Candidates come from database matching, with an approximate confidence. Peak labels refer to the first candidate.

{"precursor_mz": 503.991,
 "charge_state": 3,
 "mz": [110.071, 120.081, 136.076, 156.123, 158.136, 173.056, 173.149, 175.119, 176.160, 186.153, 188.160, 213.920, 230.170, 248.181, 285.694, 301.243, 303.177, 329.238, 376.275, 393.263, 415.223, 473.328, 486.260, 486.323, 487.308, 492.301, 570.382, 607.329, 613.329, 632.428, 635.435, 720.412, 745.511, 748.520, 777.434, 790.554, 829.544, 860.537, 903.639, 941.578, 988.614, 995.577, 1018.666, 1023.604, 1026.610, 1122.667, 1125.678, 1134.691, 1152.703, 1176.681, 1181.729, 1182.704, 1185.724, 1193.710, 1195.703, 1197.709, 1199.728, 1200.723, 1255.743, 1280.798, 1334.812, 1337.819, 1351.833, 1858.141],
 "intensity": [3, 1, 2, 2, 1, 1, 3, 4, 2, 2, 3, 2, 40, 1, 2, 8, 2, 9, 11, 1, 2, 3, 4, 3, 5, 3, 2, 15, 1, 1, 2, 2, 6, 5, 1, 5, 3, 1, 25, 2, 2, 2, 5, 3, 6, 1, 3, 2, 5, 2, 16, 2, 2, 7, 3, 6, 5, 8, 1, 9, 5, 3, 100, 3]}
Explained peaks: 376.275 y1 +K[TMT6plex]; 790.554 y3 +GK[TMT6plex]; 903.639 y4 +L; 1018.666 y5 +D; 1181.729 y6 +Y; 329.238 b1 +[TMT6plex]-V; 492.301 b2 +Y; 607.329 b3 +D; 720.412 b4 +L; 777.434 b5 +G; 1134.691 b6 +K[TMT6plex]; 301.243 a1; 136.076 imm Y; 230.170 cleaved tag
Shortlist: {"[TMT6plex]-VYDLGK[TMT6plex]K[TMT6plex]": 0.99}
Modified residues: a TMT 6/10/11-plex tag on the N-terminus, a TMT 6/10/11-plex tag on K6 and a TMT 6/10/11-plex tag on K7; Formula: C62[13C]12H123N12[15N]3O17; Calculated mass: 1508.9535 Da; Explained intensity: 37%; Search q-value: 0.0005; From protein: Splicing factor 3B subunit 3 (SF3B3, Q15393); Species: Homo sapiens; Precursor neutral mass: 1508.951 Da

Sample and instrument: Species sampled: Homo sapiens. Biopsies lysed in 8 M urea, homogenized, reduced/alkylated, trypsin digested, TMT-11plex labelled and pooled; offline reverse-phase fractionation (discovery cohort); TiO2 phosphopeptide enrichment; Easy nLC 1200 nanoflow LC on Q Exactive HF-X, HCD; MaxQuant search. Sample conditions: material: esophageal biopsy; multiplexed: Barrett's esophagus, paired adjacent normal and non-Barrett's control biopsies. The proteins underwent trypsin digestion. Run on Q Exactive HF-X. Note that fragments of known charge are reported as if singly charged.